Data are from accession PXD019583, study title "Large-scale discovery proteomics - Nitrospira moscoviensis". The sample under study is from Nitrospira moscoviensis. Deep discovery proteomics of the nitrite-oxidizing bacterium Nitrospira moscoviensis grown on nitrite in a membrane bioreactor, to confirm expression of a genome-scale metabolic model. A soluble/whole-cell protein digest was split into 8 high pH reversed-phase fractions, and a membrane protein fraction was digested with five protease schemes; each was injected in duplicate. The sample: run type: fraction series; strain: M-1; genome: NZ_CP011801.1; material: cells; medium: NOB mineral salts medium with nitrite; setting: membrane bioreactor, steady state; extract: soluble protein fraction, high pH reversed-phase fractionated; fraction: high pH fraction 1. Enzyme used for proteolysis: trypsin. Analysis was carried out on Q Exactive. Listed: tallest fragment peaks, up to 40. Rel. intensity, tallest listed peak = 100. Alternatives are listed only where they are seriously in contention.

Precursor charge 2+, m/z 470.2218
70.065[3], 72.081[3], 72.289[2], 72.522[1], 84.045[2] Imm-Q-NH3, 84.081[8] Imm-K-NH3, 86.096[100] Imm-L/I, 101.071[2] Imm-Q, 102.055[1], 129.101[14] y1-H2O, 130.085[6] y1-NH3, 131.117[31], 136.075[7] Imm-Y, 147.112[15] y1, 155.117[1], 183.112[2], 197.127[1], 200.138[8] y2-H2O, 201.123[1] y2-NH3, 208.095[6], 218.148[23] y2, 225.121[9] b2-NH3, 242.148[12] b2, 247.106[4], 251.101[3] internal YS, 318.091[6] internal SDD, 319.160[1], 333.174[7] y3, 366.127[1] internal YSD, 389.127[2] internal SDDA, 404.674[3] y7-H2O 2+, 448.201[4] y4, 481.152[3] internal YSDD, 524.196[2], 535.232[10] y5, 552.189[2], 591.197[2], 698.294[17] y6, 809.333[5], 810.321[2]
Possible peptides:
- LQYSDDAK: 0.99
Modifications: none; Calculated mass: 938.4345 Da; Bond coverage: 6 of 7; Species: Nitrospira moscoviensis; Neutral mass: 938.429 Da; Stretches of unproven order: L1-Q2